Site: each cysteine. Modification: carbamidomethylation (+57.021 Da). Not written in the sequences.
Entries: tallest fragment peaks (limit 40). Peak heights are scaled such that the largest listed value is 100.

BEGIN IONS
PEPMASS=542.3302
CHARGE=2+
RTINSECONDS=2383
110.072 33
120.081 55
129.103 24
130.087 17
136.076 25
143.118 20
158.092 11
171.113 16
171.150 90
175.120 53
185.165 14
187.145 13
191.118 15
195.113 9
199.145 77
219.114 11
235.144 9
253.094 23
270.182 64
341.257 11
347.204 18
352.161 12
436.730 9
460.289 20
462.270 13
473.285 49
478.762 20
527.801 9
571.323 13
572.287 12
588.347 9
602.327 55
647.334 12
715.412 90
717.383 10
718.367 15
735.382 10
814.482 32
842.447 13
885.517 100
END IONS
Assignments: 143.118: int VA-CO, 158.092: y1-NH3, 171.113: int VA, 171.150: a2, 175.120: y1, 199.145: b2, 270.182: b3, 473.285: y4, 602.327: y5, 715.412: y6, 814.482: y7, 885.517: y8
What it could be:
  VVAVIEANIR | 99%
Calculated monoisotopic mass: 1082.6448 Da; Precursor mass error: +1.0 ppm; Share of listed intensity explained: 59%; Protein match: Armadillo repeat-containing X-linked protein 5 (ARMCX5, Q6P1M9); Protein's organism: Homo sapiens; Measured neutral mass: 1082.646 Da

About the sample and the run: Sample source (organism): Homo sapiens. The protease used was trypsin. Method used for fragmentation: HCD.